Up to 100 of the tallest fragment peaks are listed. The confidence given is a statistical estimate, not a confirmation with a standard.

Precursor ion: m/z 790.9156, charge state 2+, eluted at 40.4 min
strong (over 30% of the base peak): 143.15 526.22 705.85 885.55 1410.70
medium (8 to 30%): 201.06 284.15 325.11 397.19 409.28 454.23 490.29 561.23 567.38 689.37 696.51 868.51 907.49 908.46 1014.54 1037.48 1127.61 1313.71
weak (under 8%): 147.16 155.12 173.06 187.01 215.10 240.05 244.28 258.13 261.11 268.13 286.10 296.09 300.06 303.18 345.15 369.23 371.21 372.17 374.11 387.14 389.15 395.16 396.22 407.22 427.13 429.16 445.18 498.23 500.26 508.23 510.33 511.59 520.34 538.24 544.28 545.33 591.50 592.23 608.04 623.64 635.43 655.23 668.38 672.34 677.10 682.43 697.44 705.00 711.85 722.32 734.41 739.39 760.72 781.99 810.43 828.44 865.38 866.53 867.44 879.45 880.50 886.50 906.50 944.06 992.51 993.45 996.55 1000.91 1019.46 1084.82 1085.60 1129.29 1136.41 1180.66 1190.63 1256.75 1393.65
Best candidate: [+57.0215]-LPGELEPVQATQNK - 90%
Mass error: -2.5 ppm
Intensity explained: 52%
Bond coverage: 12 of 13
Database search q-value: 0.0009
Source protein: Eukaryotic translation initiation factor 3 subunit G (EIF3G, O75821)
Residues: 196-209
Order not fixed by the main ion series: P7-V8
Fragment ions:
147.16	y1
261.11	y2
389.15	y3
490.29	y4
561.23	y5
689.37	y6
885.55	y8
1014.54	y9
1127.61	y10
1256.75	y11
1313.71	y12
1410.70	y13
705.85	y13++
268.13	b2
325.11	b3
454.23	b4
567.38	b5
696.51	b6
371.21	y3-H2O
544.28	y5-NH3
672.34	y6-NH3
867.44	y8-H2O
868.51	y8-NH3
996.55	y9-H2O
143.15	a1
668.38	a6
992.51	a9
697.44	b6 13C
886.50	y8 13C

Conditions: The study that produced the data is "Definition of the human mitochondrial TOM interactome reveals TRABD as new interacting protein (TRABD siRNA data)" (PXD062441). Taxon: Homo sapiens. Conditions of this sample: strain: HEK293 Flp-In T-REx; material: whole cell lysate; medium: SILAC DMEM high glucose with 10% dialyzed FBS; time: 72 h after siRNA transfection; silac mix: TRABD siRNA versus non-targeting siRNA. Protein digestion was performed with trypsin. Instrument used: Orbitrap Ascend. Fragmentation used: HCD. Fragments were measured at unit resolution, so match them within 0.5 m/z.